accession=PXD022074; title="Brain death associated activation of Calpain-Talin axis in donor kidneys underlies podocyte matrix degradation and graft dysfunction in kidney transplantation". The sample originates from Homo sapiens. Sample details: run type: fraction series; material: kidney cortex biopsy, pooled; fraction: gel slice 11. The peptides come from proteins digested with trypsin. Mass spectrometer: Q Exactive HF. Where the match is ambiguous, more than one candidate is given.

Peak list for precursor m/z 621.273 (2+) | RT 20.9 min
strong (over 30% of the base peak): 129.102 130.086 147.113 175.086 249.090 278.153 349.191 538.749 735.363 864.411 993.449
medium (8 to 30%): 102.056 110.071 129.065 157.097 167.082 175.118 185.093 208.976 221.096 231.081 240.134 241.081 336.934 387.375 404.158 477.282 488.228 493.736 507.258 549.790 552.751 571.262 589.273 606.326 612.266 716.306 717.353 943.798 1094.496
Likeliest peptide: M[+15.9949]TEEEEKAMK
Confidence in the match: confident, 99%
Next best: nothing close
Elemental formula: C49H84N12O21S2 | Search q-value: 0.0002 | Source protein: Sodium/glucose cotransporter 1 (SLC5A1, P13866) | Protein positions: 620-629 | Protein's organism: Homo sapiens | Measured neutral mass: 1240.531 Da | Residues the ladder does not order: none
Peaks accounted for:
- 102.056: immonium E
- 129.102: y1-H2O
- 130.086: y1-NH3
- 147.113: y1
- 185.093: b2-CH4SO
- 221.096: a2
- 231.081: b2-H2O
- 249.090: b2
- 278.153: y2
- 349.191: y3
- 477.282: y4
- 488.228: y8-H2O++
- 538.749: y9-H2O++
- 589.273: prec-CH4SO++
- 606.326: y5
- 612.266: prec-H2O++
- 717.353: y6-H2O
- 735.363: y6
- 864.411: y7
- 993.449: y8
- 1094.496: y9